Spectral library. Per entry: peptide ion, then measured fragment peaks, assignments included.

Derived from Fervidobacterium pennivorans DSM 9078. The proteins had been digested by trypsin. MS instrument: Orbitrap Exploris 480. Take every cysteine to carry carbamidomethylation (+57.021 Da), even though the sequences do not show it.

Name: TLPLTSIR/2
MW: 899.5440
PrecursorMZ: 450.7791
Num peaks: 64
120.081 71
129.102 32
130.065 35
130.085 10
132.081 12
136.076 55
147.113 20
159.092 69
170.060 13
173.128 10
175.119 42 y1
183.149 40
187.144 100 a2
199.180 69
205.097 6
211.144 13
215.139 14 b2
218.149 7
226.155 12
226.553 32
227.081 6
227.176 13
228.136 9
231.113 12
244.165 78
273.133 8
281.113 6
301.129 19
319.689 6
328.203 15
328.706 15
333.188 10
334.708 13 y6-H2O²⁺
343.713 45 y6²⁺
355.197 17
356.714 14
357.218 16
359.192 9
360.235 6
373.208 6
375.233 7 y3
414.212 6
423.248 7
430.171 15
432.726 14
433.229 23
441.241 15
441.741 22
461.281 20
476.283 62 y4
559.257 14
589.366 34 y5
608.353 15
638.374 7
656.302 7
673.329 43
686.419 90 y6
695.396 17
712.422 6
713.421 7
725.383 7
743.398 6
771.413 7
786.413 39
Confidence: confident

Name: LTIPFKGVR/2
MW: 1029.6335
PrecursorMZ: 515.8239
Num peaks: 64
120.081 33 immonium F
129.102 100
130.050 5
130.086 12
136.076 84
147.113 24
157.097 10
159.077 9
173.092 5
175.119 9 y1
183.113 8
185.091 5
187.071 12
187.144 20 a2
197.128 19 b2-H2O
201.087 7
201.123 12
215.139 27 b2
217.134 6
226.552 18
229.117 9
242.187 6
245.078 8
245.128 5
260.197 34
261.157 10
263.139 7
283.143 48
310.212 6 b3-H2O
311.138 15
316.114 20
331.206 5 y3
352.215 33 y6²⁺
357.213 7
374.239 5
375.224 14
398.277 7
408.758 8 y7²⁺
431.143 13
440.249 7
443.193 6
459.298 5 y4
486.257 6
504.265 8
513.304 8
544.226 5
558.323 29
559.317 11
569.295 7
575.301 29
587.299 12
596.338 9
606.370 7 y5
614.349 11
686.398 6 y6-NH3
690.329 54
703.424 92 y6
721.387 20
725.378 8
743.391 19
803.415 17
816.513 8 y7
868.448 5
917.552 7 y8
Confidence: confident